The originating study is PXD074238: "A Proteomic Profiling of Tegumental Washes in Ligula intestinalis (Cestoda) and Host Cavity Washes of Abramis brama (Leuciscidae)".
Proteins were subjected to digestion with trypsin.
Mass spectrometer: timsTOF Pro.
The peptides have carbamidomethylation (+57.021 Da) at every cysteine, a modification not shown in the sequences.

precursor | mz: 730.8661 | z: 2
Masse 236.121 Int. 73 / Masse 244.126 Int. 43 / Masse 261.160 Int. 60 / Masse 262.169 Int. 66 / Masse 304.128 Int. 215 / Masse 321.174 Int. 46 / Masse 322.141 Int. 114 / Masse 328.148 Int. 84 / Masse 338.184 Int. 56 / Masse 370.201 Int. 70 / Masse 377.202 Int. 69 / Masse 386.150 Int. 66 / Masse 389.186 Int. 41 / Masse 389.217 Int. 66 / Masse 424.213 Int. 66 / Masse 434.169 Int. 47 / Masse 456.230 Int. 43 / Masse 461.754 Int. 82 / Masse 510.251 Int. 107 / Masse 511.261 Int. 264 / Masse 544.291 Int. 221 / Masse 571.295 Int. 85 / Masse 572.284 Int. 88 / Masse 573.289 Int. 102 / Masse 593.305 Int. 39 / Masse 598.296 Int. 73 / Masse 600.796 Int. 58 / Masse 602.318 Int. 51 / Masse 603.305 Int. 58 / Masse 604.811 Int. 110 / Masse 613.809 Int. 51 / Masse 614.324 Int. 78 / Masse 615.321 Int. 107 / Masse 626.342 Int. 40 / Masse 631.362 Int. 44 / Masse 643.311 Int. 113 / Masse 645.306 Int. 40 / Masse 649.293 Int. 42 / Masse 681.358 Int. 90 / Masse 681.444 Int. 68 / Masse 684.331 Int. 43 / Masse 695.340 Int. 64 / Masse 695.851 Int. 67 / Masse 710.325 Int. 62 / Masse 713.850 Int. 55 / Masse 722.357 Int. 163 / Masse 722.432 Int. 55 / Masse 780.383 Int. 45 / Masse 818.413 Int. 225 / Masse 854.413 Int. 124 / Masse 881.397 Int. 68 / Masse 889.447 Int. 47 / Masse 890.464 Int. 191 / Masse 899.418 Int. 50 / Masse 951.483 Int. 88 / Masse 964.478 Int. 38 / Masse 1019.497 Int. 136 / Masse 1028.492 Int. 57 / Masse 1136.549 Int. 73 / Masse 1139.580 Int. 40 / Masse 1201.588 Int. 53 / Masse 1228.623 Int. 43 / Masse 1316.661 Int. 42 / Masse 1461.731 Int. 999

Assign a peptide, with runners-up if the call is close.
AYSLHAHGLSYNK
Chance of being right: 99%

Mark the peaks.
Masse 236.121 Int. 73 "none" / Masse 244.126 Int. 43 "y2-NH3+" / Masse 261.160 Int. 60 "y2+" / Masse 262.169 Int. 66 "none" / Masse 304.128 Int. 215 "b3-H2O+" / Masse 321.174 Int. 46 "none" / Masse 322.141 Int. 114 "b3+" / Masse 328.148 Int. 84 "none" / Masse 338.184 Int. 56 "int. SLH" / Masse 370.201 Int. 70 "none" / Masse 377.202 Int. 69 "none" / Masse 386.150 Int. 66 "none" / Masse 389.186 Int. 41 "none" / Masse 389.217 Int. 66 "none" / Masse 424.213 Int. 66 "y3+" / Masse 434.169 Int. 47 "none" / Masse 456.230 Int. 43 "none" / Masse 461.754 Int. 82 "none" / Masse 510.251 Int. 107 "b10-H2O++" / Masse 511.261 Int. 264 "y4+" / Masse 544.291 Int. 221 "a5+" / Masse 571.295 Int. 85 "none" / Masse 572.284 Int. 88 "b5+" / Masse 573.289 Int. 102 "none" / Masse 593.305 Int. 39 "none" / Masse 598.296 Int. 73 "none" / Masse 600.796 Int. 58 "b11++" / Masse 602.318 Int. 51 "none" / Masse 603.305 Int. 58 "none" / Masse 604.811 Int. 110 "y11-H2O++" / Masse 613.809 Int. 51 "y11++" / Masse 614.324 Int. 78 "none" / Masse 615.321 Int. 107 "a6+" / Masse 626.342 Int. 40 "none" / Masse 631.362 Int. 44 "none" / Masse 643.311 Int. 113 "b6+" / Masse 645.306 Int. 40 "none" / Masse 649.293 Int. 42 "b12-NH3++" / Masse 681.358 Int. 90 "y6+" / Masse 681.444 Int. 68 "none" / Masse 684.331 Int. 43 "none" / Masse 695.340 Int. 64 "y12++" / Masse 695.851 Int. 67 "none" / Masse 710.325 Int. 62 "none" / Masse 713.850 Int. 55 "none" / Masse 722.357 Int. 163 "prec-NH3++" / Masse 722.432 Int. 55 "none" / Masse 780.383 Int. 45 "b7+" / Masse 818.413 Int. 225 "y7+" / Masse 854.413 Int. 124 "none" / Masse 881.397 Int. 68 "none" / Masse 889.447 Int. 47 "y8+" / Masse 890.464 Int. 191 "none" / Masse 899.418 Int. 50 "none" / Masse 951.483 Int. 88 "none" / Masse 964.478 Int. 38 "none" / Masse 1019.497 Int. 136 "b10-H2O+" / Masse 1028.492 Int. 57 "none" / Masse 1136.549 Int. 73 "none" / Masse 1139.580 Int. 40 "y10+" / Masse 1201.588 Int. 53 "none" / Masse 1228.623 Int. 43 "none" / Masse 1316.661 Int. 42 "none" / Masse 1461.731 Int. 999 "none"

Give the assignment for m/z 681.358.
It is y6+ at m/z 681.358: the last 6 residues (GLSYNK), charge 1+.

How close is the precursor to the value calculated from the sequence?
m/z (calc) = 730.8677; error = -2.2 ppm.